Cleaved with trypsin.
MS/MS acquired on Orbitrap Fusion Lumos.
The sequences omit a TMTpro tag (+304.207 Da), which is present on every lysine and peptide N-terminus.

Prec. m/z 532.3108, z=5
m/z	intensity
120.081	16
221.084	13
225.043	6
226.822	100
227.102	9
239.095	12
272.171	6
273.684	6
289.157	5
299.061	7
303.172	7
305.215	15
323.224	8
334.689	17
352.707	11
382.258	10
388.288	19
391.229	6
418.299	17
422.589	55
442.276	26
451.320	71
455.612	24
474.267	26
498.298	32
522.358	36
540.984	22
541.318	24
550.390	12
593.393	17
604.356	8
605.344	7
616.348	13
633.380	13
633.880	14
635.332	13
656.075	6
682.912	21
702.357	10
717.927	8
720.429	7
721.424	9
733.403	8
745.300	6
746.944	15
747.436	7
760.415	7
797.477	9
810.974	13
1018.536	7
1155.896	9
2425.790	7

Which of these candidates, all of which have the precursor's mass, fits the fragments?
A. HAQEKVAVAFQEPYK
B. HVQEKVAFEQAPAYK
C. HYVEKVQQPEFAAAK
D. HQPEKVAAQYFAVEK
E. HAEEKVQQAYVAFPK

Candidate C.

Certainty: 99%
Matched peaks: [(120.08, "imm F"), (227.10, "int(PE)"), (303.17, "b2^2"), (305.22, "whole tag"), (352.71, "b3^2"), (422.59, "b5^3"), (442.28, "b1"), (451.32, "y1"), (455.61, "b6^3"), (498.30, "b7^3"), (522.36, "y2"), (540.98, "b8^3"), (541.32, "b8^3 isotope"), (593.39, "y3"), (616.35, "b10^3"), (633.38, "b5^2"), (633.88, "b5^2 isotope"), (682.91, "b6^2"), (746.94, "b7^2"), (810.97, "b8^2")]